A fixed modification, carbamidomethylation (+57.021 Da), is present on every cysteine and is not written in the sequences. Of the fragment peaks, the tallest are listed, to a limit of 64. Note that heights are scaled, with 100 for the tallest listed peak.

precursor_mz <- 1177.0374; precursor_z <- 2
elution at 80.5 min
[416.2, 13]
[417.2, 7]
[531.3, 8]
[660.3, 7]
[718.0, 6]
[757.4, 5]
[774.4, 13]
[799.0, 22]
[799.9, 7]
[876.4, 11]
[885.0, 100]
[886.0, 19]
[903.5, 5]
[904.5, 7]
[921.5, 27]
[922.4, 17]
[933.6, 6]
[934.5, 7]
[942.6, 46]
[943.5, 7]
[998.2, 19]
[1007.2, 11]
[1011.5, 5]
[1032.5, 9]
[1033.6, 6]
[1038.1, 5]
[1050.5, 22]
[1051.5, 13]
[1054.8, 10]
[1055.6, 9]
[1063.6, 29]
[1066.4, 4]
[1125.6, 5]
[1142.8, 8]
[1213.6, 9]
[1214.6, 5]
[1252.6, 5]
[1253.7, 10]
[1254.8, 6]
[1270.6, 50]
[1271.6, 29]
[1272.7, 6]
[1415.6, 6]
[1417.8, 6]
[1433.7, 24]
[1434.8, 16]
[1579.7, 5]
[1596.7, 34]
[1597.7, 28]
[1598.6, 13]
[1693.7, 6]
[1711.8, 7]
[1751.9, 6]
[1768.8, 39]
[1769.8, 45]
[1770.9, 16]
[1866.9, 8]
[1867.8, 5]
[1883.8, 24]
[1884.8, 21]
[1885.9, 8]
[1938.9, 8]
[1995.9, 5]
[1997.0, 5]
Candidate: NILEN[Deamidated]GDYYGYEFNEDRLK, probability 0.99
Calculated mass: 2352.0546 Da
Mass error: +2.4 ppm
Bond coverage: 15 of 18
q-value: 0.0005
Species: Mesomycoplasma hyopneumoniae
Neutral mass: 2352.060 Da
Residues whose order the peaks leave open: N1-I2, R17-K19
Identified fragments: 885.0 y14++, 1270.6 y10, 942.6 y15++, 1769.8 y14 iso1, 1768.8 y14, 1596.7 y12, 1063.6 y17++, 1271.6 y10 iso1, 1597.7 y12 iso1, 921.5 y7, 1433.7 y11, 1883.8 y15, 799.0 y12++, 1050.5 y8, 1884.8 y15 iso1, 998.2 y16-H2O++, 922.4 y7 iso1, 1434.8 y11 iso1, 774.4 y6, 1051.5 y8 iso1, 416.2 y3, 1007.2 y16++, 1253.7 y10-NH3, 1213.6 y9, 1032.5 y8-H2O, 531.3 y4, 1866.9 y15-NH3, 660.3 y5, 904.5 y7-NH3, 1711.8 y13, 933.6 y15-H2O++, 1693.7 b14, 1254.8 y10-NH3 iso1, 1252.6 y10-H2O, 1214.6 y9 iso1, 1995.9 y16-NH3, 1867.8 y15-NH3 iso1, 1997.0 y16-NH3 iso1, 1066.4 b9-NH3

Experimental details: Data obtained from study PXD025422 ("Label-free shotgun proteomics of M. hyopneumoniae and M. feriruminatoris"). The study covers Mesomycoplasma hyopneumoniae 232 and Mycoplasma feriruminatoris. The sample: strain: 232; material: cells; medium: Hayflick medium without glucose with 0.5% sodium pyruvate; time: 48 h growth. Cleavage enzyme: trypsin. Spectra from LTQ Orbitrap Velos, fragmentation method CID. Fragments were measured at unit resolution, so match them within 0.5 m/z.